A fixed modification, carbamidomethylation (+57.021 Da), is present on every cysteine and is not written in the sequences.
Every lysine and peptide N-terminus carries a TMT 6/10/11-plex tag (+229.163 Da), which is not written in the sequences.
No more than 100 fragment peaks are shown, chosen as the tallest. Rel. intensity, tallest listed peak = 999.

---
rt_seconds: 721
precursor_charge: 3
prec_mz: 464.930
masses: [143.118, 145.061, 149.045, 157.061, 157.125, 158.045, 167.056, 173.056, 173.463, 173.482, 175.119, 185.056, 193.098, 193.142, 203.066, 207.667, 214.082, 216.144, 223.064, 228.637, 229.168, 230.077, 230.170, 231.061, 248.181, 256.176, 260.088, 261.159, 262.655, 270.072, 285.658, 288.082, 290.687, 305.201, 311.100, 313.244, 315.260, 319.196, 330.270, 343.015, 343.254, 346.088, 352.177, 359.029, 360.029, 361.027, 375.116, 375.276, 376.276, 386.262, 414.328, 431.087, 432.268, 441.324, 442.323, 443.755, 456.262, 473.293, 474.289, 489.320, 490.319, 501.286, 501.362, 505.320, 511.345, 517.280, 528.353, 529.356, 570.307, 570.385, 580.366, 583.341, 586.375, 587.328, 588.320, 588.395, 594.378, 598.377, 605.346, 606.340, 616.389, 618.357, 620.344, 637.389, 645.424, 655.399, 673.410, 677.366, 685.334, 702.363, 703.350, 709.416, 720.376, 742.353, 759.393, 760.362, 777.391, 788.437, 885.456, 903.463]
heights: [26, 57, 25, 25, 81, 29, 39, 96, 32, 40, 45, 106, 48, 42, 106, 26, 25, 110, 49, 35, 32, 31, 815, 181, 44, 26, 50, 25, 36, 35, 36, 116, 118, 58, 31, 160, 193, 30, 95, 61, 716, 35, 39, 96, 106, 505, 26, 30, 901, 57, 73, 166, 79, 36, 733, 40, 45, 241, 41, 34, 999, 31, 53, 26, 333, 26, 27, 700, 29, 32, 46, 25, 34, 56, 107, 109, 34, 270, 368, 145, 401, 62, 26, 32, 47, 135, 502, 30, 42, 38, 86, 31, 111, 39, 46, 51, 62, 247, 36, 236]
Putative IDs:
1) IVSSGN(deam)DNK | 0.99
Mods: deamidation on N6
Monoisotopic mass: 1391.7662 Da
Matched intensity: 71%
Bond coverage: 8 of 8
Protein: Ion transport domain-containing protein (CHLRE_10g434600v5, A0A2K3DA34)
Protein positions: 288-296
Organism: Chlamydomonas reinhardtii
Neutral mass: 1391.768 Da
Annotated peaks: 490.319: y2 | 376.276: y1 | 230.170: cleaved tag | 442.323: b2 | 343.254: b1 | 529.356: b3 | 673.410: b5 | 616.389: b4 | 605.346: y3 | 511.345: b3-H2O | 598.377: b4-H2O | 788.437: b6 | 473.293: y2-NH3 | 903.463: b7 | 315.260: a1 | 231.061: int N(deam)D | 655.399: b5-H2O | 288.082: int GN(deam)D | 720.376: y4 | 588.395: a4 | 588.320: y3-NH3 | 203.066: int N(deam)D-CO | 173.056: int GN(deam) | 703.350: y4-NH3 | 414.328: a2 | 777.391: y5 | 145.061: int SG | 501.362: a3 | 760.362: y5-NH3 | 260.088: int SGN(deam) | 352.177: y4-NH3++ | 702.363: y4-H2O | 885.456: b7-H2O | 230.077: int DN | 375.116: int SGN(deam)D

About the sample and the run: Source species: Chlamydomonas reinhardtii. The sample: material: extracellular vesicles from culture medium. Digestion: trypsin. Fragmentation was carried out by HCD, with Orbitrap Fusion as the instrument.